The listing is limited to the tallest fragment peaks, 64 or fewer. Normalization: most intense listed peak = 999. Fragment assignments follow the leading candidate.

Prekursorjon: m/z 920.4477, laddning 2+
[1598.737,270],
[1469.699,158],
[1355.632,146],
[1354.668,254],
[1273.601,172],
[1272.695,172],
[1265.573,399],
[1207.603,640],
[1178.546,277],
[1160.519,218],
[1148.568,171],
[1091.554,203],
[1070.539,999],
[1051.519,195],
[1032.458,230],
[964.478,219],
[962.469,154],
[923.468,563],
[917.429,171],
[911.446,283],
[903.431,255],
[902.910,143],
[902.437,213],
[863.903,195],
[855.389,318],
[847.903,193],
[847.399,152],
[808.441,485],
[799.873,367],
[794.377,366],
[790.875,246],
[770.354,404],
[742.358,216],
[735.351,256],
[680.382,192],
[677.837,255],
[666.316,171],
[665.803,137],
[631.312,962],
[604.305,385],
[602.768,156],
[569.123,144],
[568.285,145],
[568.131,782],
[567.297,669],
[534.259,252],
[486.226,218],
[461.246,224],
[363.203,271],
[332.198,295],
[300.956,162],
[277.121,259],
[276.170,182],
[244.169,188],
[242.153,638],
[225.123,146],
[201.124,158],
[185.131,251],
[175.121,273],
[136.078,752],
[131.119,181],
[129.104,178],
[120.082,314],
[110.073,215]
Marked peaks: 175.121 is y1 +R; 276.170 is y2 +T; 363.203 is y3 +S; 567.297 is y5 +GF; 680.382 is y6 +I; 808.441 is y7 +Q; 923.468 is y8 +D; 1070.539 is y9 +F; 1207.603 is y10 +H; 604.305 is y10²⁺; 1354.668 is y11 +F; 677.837 is y11²⁺; 1469.699 is y12 +D; 735.351 is y12²⁺; 1598.737 is y13 +E; 799.873 is y13²⁺; 863.903 is y14²⁺ +Q; 242.153 is b2 +IQ; 486.226 is b4 +ED; 770.354 is b6 +FH; 917.429 is b7 +F; 1032.458 is b8 +D; 1160.519 is b9 +Q; 1273.601 is b10 +I; 790.875 is y13-H2O²⁺; 855.389 is y14-NH3²⁺; 225.123 is b2-NH3; 742.358 is a6; 911.446 is precursor-H2O²⁺; 110.073 is immonium H; 120.082 is immonium F
Peptide candidates: {"IQEDFHFDQIGFSTR": 0.99}
Elemental formula: C83H118N22O26
Mass error: +12.0 ppm
Bonds covered: 13 of 14
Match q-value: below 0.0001
Species: Leuconostoc gelidum
Precursor neutral mass: 1838.881 Da
Order taken from the database: G11-F12

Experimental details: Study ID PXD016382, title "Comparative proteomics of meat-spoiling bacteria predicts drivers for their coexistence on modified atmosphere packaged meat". Sample conditions: material: bacterial cells; medium: meat simulation medium; time: exponential growth phase. The digestion used trypsin. Instrument: Q Exactive HF-X, HCD.